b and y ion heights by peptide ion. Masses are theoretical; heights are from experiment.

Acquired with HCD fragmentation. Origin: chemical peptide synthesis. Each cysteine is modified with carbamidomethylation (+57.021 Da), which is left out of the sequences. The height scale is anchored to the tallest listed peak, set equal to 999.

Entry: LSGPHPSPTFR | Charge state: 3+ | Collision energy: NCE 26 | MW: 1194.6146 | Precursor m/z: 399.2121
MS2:
175.119 | 20 (y1); 201.123 | 40 (b2);
352.690 | 40 (y6++); 421.219 | 80 (y7++);
469.746 | 40 (y8++); 492.257 | 10 (b5);
498.257 | 210 (y9++); 520.288 | 60 (y4);
541.773 | 999 (y10++); 607.320 | 20 (y5);
704.373 | 310 (y6); 841.432 | 30 (y7)

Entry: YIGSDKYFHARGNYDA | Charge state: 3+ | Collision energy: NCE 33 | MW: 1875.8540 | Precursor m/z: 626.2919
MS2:
205.082 | 60 (y2); 277.155 | 120 (b2);
334.176 | 10 (b3); 452.207 | 50 (y8++);
607.273 | 20 (y10++); 664.330 | 30 (b6);
671.320 | 160 (y11++); 695.311 | 70 (y6);
728.834 | 60 (y12++); 755.365 | 50 (b13++);
766.348 | 190 (y7); 772.350 | 40 (y13++);
800.861 | 999 (y14++); 827.393 | 20 (b7);
857.403 | 160 (y15++); 894.410 | 50 (b15++);
903.407 | 250 (y8); 1050.475 | 260 (y9);
1213.538 | 180 (y10)

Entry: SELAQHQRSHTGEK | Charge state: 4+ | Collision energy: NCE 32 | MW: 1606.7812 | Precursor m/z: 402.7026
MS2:
147.113 | 397 (y1); 217.082 | 661 (b2);
276.155 | 73 (y2); 330.166 | 44 (b3);
333.177 | 235 (y3); 360.516 | 118 (y9+++);
403.202 | 44 (y10+++); 407.712 | 103 (y7++);
426.881 | 441 (y11+++); 434.225 | 309 (y4);
464.576 | 309 (y12+++); 471.741 | 338 (y8++);
540.271 | 999 (y9++); 571.283 | 59 (y5);
587.789 | 59 (b10++); 604.300 | 367 (y10++);
639.819 | 970 (y11++); 658.315 | 88 (y6);
696.361 | 15 (y12++); 942.475 | 103 (y8);
1079.534 | 44 (y9)

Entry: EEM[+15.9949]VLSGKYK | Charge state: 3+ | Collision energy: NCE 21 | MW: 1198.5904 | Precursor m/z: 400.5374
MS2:
147.113 | 10 (y1); 248.150 | 60 (y4++);
259.092 | 10 (b2); 291.666 | 679 (y5++);
310.176 | 30 (y2); 348.208 | 999 (y6++);
397.742 | 629 (y7++); 406.128 | 40 (b3);
471.260 | 699 (y8++); 495.293 | 120 (y4);
505.196 | 60 (b4); 535.781 | 80 (y9++);
582.325 | 509 (y5); 695.409 | 110 (y6)

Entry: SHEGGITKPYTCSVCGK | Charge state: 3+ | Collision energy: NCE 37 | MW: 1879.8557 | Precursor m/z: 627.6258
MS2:
147.113 | 190 (y1); 204.134 | 210 (y2);
225.098 | 999 (b2); 354.141 | 260 (b3);
364.165 | 460 (y3); 463.233 | 70 (y4);
468.184 | 200 (b5); 536.234 | 80 (y9++);
550.265 | 130 (y5); 581.268 | 180 (b6);
682.315 | 100 (b7); 710.296 | 170 (y6);
810.410 | 50 (b8); 811.344 | 280 (y7);
828.890 | 60 (y15++); 974.407 | 120 (y8);
1071.460 | 470 (y9)

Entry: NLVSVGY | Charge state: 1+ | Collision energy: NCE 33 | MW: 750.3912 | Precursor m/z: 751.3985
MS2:
182.081 | 90 (y1); 228.134 | 999 (b2);
239.103 | 270 (y2); 327.203 | 739 (b3);
338.171 | 70 (y3); 414.235 | 200 (b4);
425.203 | 50 (y4)

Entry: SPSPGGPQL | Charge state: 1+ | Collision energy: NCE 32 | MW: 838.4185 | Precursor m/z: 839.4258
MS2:
185.092 | 50 (b2); 260.160 | 30 (y2);
272.124 | 40 (b3); 357.213 | 300 (y3);
414.235 | 110 (y4); 426.198 | 30 (b5);
471.256 | 40 (y5); 483.220 | 60 (b6);
568.309 | 999 (y6); 655.341 | 170 (y7);
708.331 | 40 (b8); 752.394 | 40 (y8)